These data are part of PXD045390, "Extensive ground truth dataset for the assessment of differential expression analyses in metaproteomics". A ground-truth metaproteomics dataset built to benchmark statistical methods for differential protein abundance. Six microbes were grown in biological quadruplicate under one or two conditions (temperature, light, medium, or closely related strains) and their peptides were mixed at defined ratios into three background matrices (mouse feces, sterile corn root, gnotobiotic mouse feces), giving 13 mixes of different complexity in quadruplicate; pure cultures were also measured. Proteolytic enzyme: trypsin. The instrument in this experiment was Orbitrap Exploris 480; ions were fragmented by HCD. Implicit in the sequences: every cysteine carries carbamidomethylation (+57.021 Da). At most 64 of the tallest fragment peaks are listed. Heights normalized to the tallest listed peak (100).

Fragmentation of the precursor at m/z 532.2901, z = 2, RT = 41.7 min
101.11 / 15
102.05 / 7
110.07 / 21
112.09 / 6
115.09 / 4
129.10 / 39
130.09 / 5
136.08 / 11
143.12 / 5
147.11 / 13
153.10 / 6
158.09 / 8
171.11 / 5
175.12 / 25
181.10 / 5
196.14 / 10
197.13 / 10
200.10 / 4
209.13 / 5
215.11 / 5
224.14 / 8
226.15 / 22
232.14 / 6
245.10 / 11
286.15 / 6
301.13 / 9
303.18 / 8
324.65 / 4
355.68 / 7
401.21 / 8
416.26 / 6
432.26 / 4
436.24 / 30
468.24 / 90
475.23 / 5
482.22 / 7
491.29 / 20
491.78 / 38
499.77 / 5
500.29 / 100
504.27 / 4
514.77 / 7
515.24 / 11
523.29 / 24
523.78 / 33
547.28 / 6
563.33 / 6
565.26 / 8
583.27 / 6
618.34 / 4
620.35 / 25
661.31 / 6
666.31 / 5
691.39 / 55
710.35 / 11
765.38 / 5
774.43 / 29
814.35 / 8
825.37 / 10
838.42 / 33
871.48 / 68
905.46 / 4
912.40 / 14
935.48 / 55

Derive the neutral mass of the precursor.
Neutral mass: 1062.566 Da; formula: (m/z − 1.00728) × 2.

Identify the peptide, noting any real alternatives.
1) KPM[Oxidation]AGFIAGR - firm, 99%

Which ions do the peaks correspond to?
| m/z | ion |
|---|---|
| 101.11 | a1+ |
| 112.09 | imm R-NH3 |
| 158.09 | y1-NH3+ |
| 175.12 | y1+ |
| 209.13 | b2-NH3+ |
| 215.11 | y2-NH3+ |
| 226.15 | b2+ |
| 232.14 | y2+ |
| 245.10 | internal-PM[Oxidation] |
| 286.15 | y3-NH3+ |
| 303.18 | y3+ |
| 416.26 | y4+ |
| 436.24 | y9-CH4SO++ |
| 468.24 | y9++ |
| 500.29 | precursor-CH4SO++ |
| 523.29 | precursor-H2O++ |
| 523.78 | precursor-NH3++ |
| 563.33 | y5+ |
| 620.35 | y6+ |
| 691.39 | y7+ |
| 774.43 | y8-CH4SO+ |
| 838.42 | y8+ |
| 871.48 | y9-CH4SO+ |
| 935.48 | y9+ |

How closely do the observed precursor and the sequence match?
By calculation the m/z is 532.2895, which means an error of +1.1 ppm.